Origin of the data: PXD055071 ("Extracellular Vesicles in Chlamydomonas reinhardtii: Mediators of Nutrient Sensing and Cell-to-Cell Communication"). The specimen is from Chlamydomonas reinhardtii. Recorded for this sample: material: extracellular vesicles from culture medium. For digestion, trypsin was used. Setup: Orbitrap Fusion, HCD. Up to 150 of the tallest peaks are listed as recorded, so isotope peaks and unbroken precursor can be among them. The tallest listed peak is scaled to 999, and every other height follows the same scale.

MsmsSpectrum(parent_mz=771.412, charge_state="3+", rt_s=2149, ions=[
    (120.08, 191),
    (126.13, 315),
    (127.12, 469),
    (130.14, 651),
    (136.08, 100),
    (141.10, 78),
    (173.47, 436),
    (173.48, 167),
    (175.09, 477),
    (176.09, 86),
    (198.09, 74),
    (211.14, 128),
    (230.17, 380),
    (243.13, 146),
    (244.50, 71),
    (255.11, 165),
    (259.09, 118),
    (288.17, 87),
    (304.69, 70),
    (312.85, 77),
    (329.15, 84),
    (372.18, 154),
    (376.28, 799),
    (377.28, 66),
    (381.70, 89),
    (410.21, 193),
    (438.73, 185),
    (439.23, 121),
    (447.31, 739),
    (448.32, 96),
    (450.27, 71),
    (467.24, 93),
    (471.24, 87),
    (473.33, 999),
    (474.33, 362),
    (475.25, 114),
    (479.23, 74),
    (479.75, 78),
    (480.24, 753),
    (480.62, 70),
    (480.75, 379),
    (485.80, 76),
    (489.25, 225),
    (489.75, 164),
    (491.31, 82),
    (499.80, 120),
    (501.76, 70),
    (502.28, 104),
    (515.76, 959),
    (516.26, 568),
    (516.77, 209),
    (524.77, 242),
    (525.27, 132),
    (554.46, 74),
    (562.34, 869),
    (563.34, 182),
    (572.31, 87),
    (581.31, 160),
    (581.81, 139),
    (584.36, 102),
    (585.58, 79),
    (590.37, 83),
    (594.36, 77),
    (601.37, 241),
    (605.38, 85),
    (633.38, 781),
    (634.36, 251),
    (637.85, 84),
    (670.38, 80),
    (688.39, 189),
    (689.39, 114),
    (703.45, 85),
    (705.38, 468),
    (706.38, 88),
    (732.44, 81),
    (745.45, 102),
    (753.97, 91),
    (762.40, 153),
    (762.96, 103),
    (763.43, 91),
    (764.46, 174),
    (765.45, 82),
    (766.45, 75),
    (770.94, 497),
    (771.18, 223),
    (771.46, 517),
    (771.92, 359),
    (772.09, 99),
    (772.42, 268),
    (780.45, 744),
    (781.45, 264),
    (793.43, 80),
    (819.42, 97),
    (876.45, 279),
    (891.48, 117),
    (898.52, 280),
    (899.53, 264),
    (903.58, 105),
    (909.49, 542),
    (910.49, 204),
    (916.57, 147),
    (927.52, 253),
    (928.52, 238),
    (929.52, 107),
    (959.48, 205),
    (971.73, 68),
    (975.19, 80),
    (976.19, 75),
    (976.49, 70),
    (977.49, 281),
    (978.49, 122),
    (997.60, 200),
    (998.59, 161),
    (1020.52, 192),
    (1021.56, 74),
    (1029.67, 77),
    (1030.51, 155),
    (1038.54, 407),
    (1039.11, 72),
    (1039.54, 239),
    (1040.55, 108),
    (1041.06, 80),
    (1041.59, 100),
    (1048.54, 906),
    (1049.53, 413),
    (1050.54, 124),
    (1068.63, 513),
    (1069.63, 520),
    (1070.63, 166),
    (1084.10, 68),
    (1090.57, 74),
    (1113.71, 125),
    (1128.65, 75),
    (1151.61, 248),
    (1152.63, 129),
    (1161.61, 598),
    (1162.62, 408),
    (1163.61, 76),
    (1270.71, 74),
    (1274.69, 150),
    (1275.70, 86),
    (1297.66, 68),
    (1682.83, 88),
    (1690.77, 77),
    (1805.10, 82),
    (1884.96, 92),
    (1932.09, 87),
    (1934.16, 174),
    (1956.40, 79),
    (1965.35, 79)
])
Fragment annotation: 376.28 y1 +K(+229.16); 447.31 y2 +A; 562.34 y3 +D; 633.38 y4 +A; 780.45 y5 +F; 909.49 y6 +E; 1038.54 y7 +E; 1151.61 y8 +L; 705.38 b5; 762.40 b6 +G; 819.42 b7 +G; 876.45 b8 +G; 977.49 b9 +T; 1048.54 b10 +A; 1161.61 b11 +L; 1274.69 b12 +L; 763.43 y5-NH3; 891.48 y6-H2O; 1020.52 y7-H2O; 959.48 b9-H2O; 1030.51 b10-H2O; 329.15 int ADAA; 372.18 int LEE; 120.08 F immonium; 230.17 intact tag; 126.13 reporter ion; 127.12 reporter ion; 130.14 reporter ion; 448.32 y2 M+1; 706.38 b5 M+1; 781.45 y5 M+1; 910.49 y6 M+1; 978.49 b9 M+1; 1039.54 y7 M+1; 1040.55 y7 M+2; 1162.62 b11 M+1; 1163.61 b11 M+2; 1275.70 b12 M+1
Candidate: (+229.16)-FADAAGGGTALLEEFADAK(+229.16) (almost certain, 99%)
Theoretical neutral mass: 2311.2102 Da | Bond coverage: 14 of 18 | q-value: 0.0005 | Protein match: Tubulin gamma chain (TUBG, Q39582) | Position in protein: 424-442 | Protein's organism: Chlamydomonas reinhardtii | Neutral mass: 2311.214 Da | Residues the ladder does not order: F1-A5